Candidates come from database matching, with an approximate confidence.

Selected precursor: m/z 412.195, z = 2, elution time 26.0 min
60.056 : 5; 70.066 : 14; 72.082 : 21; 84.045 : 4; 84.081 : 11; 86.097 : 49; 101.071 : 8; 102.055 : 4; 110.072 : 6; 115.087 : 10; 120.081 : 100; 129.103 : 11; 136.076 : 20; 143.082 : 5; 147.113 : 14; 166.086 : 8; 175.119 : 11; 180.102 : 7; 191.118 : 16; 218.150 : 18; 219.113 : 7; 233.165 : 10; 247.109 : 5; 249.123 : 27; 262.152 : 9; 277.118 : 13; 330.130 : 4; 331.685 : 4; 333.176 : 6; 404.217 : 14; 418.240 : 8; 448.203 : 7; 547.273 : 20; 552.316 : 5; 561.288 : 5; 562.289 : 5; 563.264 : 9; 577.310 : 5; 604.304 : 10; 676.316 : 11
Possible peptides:
- FEVDDAK: 99%
Molecular formula: C36H54N8O14 | Calculated mass: 822.3759 Da | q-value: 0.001 | Protein: PepSY domain-containing protein (F7D13_11900, A0ABX6ELN7) | Protein positions: 56-62 | Precursor neutral mass: 822.375 Da
Ion assignments: 72.08 -> V immonium, 84.05 -> E-H2O immonium, 84.08 -> K-NH3 immonium, 102.06 -> E immonium, 120.08 -> F immonium, 129.10 -> y1-H2O, 147.11 -> y1, 218.15 -> y2, 249.12 -> a2, 277.12 -> b2, 330.13 -> int(VDD), 333.18 -> y3, 448.20 -> y4, 547.27 -> y5, 676.32 -> y6

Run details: The sample comes from Methylocystis hydrogenophila. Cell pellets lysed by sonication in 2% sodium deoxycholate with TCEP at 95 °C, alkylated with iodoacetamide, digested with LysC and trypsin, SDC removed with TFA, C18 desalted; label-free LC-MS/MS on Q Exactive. The sample: strain: SC2; material: cells. Peptides were produced with trypsin as the protease. The instrument was Q Exactive.